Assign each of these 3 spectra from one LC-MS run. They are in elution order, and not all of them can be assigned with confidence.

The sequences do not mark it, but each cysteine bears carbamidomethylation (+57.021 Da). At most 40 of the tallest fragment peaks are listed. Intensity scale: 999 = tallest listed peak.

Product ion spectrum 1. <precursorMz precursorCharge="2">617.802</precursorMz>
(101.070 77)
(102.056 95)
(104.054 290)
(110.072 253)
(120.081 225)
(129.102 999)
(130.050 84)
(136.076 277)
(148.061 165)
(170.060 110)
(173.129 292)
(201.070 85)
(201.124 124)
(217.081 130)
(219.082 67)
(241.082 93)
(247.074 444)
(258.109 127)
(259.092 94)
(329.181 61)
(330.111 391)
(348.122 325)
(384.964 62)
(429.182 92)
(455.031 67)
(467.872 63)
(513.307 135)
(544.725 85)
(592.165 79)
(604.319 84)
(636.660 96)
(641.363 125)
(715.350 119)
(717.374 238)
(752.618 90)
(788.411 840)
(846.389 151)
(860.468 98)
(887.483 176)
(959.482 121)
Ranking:
* MDTVAEKALQE (99%)
Mods: none | Taxon: Mus musculus
Matched peaks: Q immonium (101.07), E immonium (102.06), M immonium (104.05), y1-H2O (130.05), y1 (148.06), internal TV-CO (173.13), internal TV (201.12), internal DT (217.08), a2 (219.08), b2 (247.07), y2-H2O (258.11), y2-NH3 (259.09), internal AEK (329.18), b3-H2O (330.11), b3 (348.12), b4-H2O (429.18), y6 (717.37), y7 (788.41), y8 (887.48), b9 (959.48)

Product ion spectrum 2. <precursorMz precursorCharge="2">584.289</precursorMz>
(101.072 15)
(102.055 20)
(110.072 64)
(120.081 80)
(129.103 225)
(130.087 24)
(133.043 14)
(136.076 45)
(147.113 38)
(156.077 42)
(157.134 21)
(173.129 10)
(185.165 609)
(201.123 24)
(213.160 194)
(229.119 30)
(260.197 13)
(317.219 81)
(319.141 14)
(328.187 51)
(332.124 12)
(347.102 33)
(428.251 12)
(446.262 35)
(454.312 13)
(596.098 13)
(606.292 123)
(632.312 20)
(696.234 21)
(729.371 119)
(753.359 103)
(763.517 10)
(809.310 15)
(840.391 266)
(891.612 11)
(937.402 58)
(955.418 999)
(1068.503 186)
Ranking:
* VLDSFCEGLK (99%)
Mods: only the fixed ones | Taxon: Bos taurus
Matched peaks: E immonium (102.06), F immonium (120.08), y1-H2O (129.10), y1-NH3 (130.09), C(cam) immonium (133.04), y1 (147.11), a2 (185.17), internal LD-CO (201.12), b2 (213.16), internal LD (229.12), y2 (260.20), y3 (317.22), b3 (328.19), internal CEG (347.10), y4-H2O (428.25), y4 (446.26), y5 (606.29), y6 (753.36), y7 (840.39), y8-H2O (937.40), y8 (955.42), y9 (1068.50)

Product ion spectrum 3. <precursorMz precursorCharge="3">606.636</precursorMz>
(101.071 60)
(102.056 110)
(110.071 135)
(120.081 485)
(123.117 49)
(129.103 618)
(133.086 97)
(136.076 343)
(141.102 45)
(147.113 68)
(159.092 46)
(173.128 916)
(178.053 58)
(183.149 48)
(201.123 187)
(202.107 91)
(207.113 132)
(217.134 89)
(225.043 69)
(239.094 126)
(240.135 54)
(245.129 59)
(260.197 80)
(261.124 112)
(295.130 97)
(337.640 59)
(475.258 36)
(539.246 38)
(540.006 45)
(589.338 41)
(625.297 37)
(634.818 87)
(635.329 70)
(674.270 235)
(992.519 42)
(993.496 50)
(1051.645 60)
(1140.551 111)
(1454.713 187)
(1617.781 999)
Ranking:
* LSYWQFVGKDKGAM[+15.9949]AT (80%)
Matched peaks: Q immonium (101.07), y1-H2O (102.06), F immonium (120.08), Y immonium (136.08), W immonium (159.09), a2 (173.13), b2 (201.12), y12^2 (634.82), y10 (993.50), y11 (1140.55), y13 (1454.71), y14 (1617.78)

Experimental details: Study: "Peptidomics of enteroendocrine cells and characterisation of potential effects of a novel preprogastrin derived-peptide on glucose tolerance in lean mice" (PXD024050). The material is from Mus musculus. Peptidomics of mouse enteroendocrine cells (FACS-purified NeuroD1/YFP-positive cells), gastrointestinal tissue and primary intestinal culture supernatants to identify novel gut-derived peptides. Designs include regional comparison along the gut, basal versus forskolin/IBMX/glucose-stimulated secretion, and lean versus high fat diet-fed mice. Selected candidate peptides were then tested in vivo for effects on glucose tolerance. Undigested sample; no protease applied. Data acquired on Q Exactive.